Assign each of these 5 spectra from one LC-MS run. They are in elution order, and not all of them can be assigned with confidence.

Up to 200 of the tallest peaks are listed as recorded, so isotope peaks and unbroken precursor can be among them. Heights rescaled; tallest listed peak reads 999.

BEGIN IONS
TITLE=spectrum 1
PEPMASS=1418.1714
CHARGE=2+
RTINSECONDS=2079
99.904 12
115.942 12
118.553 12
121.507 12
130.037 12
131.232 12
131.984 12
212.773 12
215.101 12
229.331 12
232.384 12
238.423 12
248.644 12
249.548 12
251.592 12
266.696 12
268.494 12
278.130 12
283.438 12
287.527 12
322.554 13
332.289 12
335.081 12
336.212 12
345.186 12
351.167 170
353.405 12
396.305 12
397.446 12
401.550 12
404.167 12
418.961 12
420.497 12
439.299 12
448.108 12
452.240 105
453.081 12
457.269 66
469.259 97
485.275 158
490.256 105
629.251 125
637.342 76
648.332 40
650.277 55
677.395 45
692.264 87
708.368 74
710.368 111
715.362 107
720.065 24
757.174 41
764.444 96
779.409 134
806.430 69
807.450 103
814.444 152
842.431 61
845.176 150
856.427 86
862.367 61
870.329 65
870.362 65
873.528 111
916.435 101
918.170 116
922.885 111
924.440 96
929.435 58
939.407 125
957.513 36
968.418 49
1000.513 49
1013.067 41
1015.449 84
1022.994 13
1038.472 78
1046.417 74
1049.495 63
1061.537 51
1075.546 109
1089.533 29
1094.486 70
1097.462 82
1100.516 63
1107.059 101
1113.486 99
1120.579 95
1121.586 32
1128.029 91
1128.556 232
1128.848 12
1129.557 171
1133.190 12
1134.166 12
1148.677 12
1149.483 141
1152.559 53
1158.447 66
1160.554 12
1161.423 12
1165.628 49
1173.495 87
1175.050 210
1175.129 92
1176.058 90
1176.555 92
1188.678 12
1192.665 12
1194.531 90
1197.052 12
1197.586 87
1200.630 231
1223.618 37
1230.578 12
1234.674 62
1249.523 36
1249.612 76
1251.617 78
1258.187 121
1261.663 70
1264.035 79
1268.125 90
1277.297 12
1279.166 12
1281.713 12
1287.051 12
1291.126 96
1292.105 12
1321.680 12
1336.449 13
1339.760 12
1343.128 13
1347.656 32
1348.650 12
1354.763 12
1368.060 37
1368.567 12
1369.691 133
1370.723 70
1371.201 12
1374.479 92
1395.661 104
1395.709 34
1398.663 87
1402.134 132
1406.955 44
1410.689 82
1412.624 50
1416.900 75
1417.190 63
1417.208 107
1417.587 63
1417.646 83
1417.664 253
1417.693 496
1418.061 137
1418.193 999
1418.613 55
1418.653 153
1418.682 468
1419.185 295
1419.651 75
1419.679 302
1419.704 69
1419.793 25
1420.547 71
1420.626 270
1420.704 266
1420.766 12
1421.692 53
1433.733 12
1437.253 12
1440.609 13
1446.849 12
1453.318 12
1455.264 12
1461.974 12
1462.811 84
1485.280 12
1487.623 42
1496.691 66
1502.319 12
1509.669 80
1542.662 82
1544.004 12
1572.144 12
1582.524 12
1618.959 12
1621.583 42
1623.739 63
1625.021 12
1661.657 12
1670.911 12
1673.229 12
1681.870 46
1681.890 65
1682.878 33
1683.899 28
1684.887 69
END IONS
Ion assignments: {"490.256": "y5+", "637.342": "y6+ +F", "708.368": "y7+ +A", "807.450": "y8+ +V", "1120.579": "y11+ +QNA", "1175.050": "y23++", "485.275": "b5+", "1015.449": "b10+", "1094.486": "b11-H2O+", "1440.609": "b14-H2O+", "1417.190": "p++", "1121.586": "y11+ M+1"}
Proposed peptide: GTVQVPEGC[Carbamidomethyl]SPC[Carbamidomethyl]SVAALQNAVAFSANAK selected as M+2
Estimated probability: 65%
Not ruled out: other 35%
Precursor neutral mass: 2834.328 Da (M+2 peak)

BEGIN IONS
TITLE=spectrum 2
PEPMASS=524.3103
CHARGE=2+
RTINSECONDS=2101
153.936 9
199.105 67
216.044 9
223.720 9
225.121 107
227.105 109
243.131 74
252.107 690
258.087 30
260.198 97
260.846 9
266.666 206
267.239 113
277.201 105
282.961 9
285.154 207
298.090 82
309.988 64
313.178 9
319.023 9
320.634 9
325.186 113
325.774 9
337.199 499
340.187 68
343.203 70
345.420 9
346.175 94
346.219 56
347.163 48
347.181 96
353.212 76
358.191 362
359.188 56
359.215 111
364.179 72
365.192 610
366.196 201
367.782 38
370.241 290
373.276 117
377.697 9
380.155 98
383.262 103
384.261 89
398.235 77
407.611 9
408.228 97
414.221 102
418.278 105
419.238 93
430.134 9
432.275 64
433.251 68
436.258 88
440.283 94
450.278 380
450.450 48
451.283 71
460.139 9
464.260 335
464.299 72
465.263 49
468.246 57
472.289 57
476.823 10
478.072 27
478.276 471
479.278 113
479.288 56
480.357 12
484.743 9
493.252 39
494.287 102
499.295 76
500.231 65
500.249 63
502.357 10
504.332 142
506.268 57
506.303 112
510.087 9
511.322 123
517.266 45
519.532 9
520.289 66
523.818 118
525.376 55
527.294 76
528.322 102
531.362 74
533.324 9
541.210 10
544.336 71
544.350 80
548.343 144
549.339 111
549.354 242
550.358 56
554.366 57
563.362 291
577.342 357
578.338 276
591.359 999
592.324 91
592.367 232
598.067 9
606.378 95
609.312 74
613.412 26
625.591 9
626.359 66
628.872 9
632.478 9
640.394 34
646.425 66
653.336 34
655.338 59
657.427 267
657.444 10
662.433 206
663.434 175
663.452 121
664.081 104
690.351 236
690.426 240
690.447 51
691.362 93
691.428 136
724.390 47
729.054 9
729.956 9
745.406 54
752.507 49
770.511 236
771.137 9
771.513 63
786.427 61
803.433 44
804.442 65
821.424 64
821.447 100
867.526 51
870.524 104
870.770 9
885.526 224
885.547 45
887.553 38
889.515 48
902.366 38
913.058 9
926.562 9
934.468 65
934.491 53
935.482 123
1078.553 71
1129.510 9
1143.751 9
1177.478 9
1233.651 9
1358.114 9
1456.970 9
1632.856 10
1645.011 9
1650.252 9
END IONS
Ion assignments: {"252.107": "b3+ +GGH", "365.192": "b4+ +I", "478.276": "b5+ +I", "591.359": "b6+ +L", "690.426": "b7+ +V", "243.131": "y2-H2O+", "340.187": "y3-H2O+", "347.181": "b4-H2O+", "337.199": "a4+", "450.278": "a5+", "563.362": "a6+", "662.433": "a7+", "366.196": "b4+ M+1", "451.283": "a5+ M+1", "479.278": "b5+ M+1", "592.367": "b6+ M+1", "663.434": "a7+ M+1", "691.428": "b7+ M+1"}
Proposed peptide: GGHIILVPEL
Estimated probability: 98%
Not ruled out: none found
Explained intensity: 34%; Precursor neutral mass: 1046.606 Da; Specificity: one end was not made by the enzyme

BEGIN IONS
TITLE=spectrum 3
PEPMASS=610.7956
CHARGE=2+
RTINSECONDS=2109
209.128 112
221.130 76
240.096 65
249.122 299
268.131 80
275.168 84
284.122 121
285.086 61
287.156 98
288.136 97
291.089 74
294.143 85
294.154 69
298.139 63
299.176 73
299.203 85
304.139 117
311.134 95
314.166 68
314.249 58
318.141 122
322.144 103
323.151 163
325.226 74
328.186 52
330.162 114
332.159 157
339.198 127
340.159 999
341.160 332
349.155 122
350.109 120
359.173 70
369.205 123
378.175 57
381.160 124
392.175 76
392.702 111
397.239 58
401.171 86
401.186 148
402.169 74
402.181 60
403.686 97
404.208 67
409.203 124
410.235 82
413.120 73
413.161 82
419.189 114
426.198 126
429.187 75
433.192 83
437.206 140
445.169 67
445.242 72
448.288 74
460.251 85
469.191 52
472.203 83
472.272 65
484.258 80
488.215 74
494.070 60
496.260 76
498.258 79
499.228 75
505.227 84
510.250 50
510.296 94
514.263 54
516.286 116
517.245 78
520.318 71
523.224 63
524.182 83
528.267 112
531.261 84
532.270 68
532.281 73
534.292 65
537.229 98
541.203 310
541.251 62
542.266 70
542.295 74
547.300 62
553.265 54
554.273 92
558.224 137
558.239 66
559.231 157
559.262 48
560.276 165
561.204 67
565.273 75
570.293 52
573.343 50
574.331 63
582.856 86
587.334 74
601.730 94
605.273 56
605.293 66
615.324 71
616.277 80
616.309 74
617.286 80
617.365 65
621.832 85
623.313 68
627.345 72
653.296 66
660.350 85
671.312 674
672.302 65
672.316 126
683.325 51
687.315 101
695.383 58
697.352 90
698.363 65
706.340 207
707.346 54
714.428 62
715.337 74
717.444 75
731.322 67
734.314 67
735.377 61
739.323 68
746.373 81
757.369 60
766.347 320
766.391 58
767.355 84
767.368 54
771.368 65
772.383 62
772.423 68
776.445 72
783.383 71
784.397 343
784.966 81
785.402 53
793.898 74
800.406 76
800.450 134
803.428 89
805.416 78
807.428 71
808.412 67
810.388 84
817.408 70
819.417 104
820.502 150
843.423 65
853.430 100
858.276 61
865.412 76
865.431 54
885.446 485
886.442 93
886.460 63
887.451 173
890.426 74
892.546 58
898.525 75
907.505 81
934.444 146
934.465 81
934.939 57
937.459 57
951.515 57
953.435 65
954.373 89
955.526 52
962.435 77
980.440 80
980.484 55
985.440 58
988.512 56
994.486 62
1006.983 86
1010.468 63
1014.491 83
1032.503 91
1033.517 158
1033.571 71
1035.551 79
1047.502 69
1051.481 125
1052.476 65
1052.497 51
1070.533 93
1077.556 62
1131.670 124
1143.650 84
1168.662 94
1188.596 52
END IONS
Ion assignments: {"340.159": "y3+ +PSH", "558.224": "y4+ +W[Dioxidation]", "671.312": "y5+ +L", "784.397": "y6+ +L", "392.702": "y6++", "885.446": "y7+ +T", "1032.503": "y8+ +F", "437.206": "b4+", "322.144": "y3-H2O+", "653.296": "y5-H2O+", "766.391": "y6-H2O+", "1014.491": "y8-H2O+", "318.141": "b3-H2O+", "419.189": "b4-H2O+", "532.281": "b5-H2O+", "1047.502": "b9-H2O+", "445.242": "int(LLW[Dioxidation])", "542.295": "int(LLW[Dioxidation]P)", "341.160": "y3+ M+1", "672.316": "y5+ M+1", "785.402": "y6+ M+1", "886.442": "y7+ M+1"}
Proposed peptide: STFTLLW[Dioxidation]PSH
Estimated probability: 90%
Not ruled out: none found
Explained intensity: 23%; Precursor neutral mass: 1219.577 Da

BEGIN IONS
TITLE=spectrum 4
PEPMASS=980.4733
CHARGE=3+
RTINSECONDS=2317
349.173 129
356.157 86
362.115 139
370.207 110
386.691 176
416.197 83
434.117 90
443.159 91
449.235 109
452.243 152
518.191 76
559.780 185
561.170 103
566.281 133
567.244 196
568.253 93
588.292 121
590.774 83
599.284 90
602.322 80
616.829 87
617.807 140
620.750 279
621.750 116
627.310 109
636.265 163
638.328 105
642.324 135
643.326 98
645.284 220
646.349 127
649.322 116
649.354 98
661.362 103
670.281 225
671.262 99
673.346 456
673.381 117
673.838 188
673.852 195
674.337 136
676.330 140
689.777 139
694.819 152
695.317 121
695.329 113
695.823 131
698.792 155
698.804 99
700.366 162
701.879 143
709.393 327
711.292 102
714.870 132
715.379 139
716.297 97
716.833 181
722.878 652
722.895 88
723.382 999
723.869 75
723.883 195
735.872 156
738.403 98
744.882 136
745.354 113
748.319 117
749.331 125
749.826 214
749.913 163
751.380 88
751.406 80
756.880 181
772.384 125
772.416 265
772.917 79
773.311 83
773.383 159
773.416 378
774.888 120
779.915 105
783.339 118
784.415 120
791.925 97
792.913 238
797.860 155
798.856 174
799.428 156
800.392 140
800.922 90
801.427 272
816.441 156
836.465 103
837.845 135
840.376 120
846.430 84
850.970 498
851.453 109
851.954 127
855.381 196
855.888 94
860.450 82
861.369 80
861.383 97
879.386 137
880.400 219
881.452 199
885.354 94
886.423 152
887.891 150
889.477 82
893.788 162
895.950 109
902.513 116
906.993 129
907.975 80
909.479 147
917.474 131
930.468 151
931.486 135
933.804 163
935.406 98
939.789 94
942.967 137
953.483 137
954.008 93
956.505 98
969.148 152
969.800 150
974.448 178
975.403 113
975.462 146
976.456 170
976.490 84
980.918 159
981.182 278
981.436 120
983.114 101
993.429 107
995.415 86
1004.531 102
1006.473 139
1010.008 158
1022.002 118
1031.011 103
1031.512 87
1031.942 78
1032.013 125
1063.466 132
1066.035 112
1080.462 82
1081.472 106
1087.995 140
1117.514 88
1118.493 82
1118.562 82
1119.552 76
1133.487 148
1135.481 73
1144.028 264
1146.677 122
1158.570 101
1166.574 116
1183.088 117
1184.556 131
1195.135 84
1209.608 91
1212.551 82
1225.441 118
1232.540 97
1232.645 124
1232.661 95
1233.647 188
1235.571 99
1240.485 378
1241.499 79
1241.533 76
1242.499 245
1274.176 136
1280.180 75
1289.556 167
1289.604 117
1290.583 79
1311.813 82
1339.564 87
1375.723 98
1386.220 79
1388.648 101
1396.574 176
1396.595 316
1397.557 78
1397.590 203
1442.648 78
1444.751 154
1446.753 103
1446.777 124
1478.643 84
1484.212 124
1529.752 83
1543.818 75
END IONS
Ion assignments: -
Proposed peptide: no peptide assigned
Precursor neutral mass: 2938.398 Da

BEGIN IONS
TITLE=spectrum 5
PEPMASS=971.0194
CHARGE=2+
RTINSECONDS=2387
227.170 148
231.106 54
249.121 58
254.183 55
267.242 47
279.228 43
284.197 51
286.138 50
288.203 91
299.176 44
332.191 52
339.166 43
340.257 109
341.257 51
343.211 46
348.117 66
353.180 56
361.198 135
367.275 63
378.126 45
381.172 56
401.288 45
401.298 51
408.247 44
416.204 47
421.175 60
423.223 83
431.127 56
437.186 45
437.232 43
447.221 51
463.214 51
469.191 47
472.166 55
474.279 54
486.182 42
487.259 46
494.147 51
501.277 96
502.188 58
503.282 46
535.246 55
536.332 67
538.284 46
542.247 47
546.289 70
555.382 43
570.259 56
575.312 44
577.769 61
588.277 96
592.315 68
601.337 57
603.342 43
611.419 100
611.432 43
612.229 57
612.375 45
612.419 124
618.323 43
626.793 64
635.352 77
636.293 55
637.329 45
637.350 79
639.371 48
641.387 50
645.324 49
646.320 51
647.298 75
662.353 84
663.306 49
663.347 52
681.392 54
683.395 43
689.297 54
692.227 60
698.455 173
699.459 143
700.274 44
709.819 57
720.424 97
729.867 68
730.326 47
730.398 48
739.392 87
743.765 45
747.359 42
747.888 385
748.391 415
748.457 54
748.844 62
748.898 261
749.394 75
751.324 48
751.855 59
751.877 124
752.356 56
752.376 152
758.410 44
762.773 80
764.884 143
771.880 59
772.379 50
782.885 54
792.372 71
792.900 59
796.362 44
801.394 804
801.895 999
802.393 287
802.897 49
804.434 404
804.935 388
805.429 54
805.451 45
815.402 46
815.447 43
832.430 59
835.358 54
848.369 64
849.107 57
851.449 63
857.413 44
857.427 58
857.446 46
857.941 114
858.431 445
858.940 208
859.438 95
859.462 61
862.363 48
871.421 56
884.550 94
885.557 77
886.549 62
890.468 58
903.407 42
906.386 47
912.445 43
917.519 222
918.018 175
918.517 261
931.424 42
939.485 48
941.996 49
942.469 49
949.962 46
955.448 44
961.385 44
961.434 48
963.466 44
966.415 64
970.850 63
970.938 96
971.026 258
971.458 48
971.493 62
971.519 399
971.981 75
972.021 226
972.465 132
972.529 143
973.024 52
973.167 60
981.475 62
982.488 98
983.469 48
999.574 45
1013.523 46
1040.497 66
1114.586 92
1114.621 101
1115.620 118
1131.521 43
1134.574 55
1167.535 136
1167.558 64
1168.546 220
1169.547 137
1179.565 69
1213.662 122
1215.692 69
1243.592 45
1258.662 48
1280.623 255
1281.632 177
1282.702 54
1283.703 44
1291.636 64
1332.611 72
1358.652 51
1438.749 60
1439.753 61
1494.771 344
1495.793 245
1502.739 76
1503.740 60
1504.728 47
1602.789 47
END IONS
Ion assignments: {"288.203": "y2+ +LR", "401.288": "y3+ +I", "611.419": "y5+ +PI", "698.455": "y6+ +S", "884.550": "y8+ +SV", "999.574": "y9+ +D", "1114.621": "y10+ +D", "1213.662": "y11+ +V", "801.394": "y14++ +P[Oxidation]DC[Carbamidomethyl]", "857.941": "y15++ +L", "227.170": "b2+ +LI", "340.257": "b3+ +L", "942.469": "b8+", "1243.592": "b11+ +DSV", "971.026": "p++", "341.257": "b3+ M+1", "699.459": "y6+ M+1", "801.895": "y14++ M+1", "802.393": "y14++ M+2", "802.897": "y14++ M+3", "885.557": "y8+ M+1", "971.519": "p++ M+1", "972.021": "p++ M+2", "972.529": "p++ M+3", "1115.620": "y10+ M+1"}
Proposed peptide: LILP[Oxidation]DC[Carbamidomethyl]VDDSVSPIILR
Estimated probability: 40%
Not ruled out: other 60%
Precursor neutral mass: 1940.024 Da

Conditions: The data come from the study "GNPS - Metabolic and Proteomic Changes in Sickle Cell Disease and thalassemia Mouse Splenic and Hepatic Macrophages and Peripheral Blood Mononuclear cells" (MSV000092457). The specimen is from Mus musculus. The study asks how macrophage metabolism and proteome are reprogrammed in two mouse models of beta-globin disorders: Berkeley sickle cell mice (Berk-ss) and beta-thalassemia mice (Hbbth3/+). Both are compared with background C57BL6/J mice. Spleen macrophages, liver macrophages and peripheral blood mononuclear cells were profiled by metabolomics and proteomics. Conditions of this sample: material: spleen macrophages; health: beta-thalassemia; genotype: Hbbth3/+ (heterozygous beta1/beta2 globin deletion). Proteins were proteolysed with trypsin. Spectra from timsTOF Pro 2.